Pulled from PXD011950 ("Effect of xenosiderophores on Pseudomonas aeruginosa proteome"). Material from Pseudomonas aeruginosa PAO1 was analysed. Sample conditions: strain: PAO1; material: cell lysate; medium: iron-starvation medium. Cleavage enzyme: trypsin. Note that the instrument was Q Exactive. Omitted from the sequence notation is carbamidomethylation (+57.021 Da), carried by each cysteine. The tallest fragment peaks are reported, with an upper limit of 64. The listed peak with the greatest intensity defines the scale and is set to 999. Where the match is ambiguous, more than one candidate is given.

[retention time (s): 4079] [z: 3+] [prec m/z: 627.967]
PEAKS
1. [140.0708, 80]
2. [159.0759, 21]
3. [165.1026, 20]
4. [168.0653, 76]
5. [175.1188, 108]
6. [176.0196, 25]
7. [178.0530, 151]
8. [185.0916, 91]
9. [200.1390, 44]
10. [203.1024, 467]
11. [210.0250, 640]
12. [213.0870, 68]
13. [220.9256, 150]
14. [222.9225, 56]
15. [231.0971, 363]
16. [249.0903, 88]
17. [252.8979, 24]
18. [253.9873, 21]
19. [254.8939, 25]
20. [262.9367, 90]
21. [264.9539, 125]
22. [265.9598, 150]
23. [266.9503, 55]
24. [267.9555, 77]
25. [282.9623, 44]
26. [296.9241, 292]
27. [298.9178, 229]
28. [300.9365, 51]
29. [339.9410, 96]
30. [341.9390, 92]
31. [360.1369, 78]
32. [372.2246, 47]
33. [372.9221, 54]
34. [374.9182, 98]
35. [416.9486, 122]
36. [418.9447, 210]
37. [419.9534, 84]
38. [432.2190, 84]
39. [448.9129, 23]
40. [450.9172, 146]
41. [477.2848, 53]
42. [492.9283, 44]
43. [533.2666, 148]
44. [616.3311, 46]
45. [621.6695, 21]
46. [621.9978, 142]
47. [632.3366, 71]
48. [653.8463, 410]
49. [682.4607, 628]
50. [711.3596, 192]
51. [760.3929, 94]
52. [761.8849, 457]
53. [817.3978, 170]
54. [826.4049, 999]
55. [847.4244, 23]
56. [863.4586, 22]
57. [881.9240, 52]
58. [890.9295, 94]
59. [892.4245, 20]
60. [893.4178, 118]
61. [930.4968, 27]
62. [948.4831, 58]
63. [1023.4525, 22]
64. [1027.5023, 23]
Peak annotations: 175.1188 = y(1) +R; 432.2190 = y(4) +AGE; 533.2666 = y(5) +T; 632.3366 = y(6) +V; 760.3929 = y(7) +Q; 930.4968 = y(9) +AV; 653.8463 = y(12)^2 +GYR; 711.3596 = y(13)^2 +D; 761.8849 = y(14)^2 +T; 826.4049 = y(15)^2 +E; 890.9295 = y(16)^2 +E; 231.0971 = b(2) +TE; 360.1369 = b(3) +E; 616.3311 = y(11)-H2O^2; 817.3978 = y(15)-H2O^2; 881.9240 = y(16)-H2O^2; 213.0870 = b(2)-H2O; 203.1024 = a(2)
Candidate peptides:
  TEETDGYRAVQVTAGER, 0.90
Calculated monoisotopic mass: 1880.8864 Da; Cleavages seen: 11 of 16; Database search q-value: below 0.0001; Source protein: Large ribosomal subunit protein uL3 (rplC, Q9HWD5); Taxon: Pseudomonas aeruginosa; Neutral mass: 1880.879 Da; Stretches of unproven order: G6-R8, A9-V10, A14-E16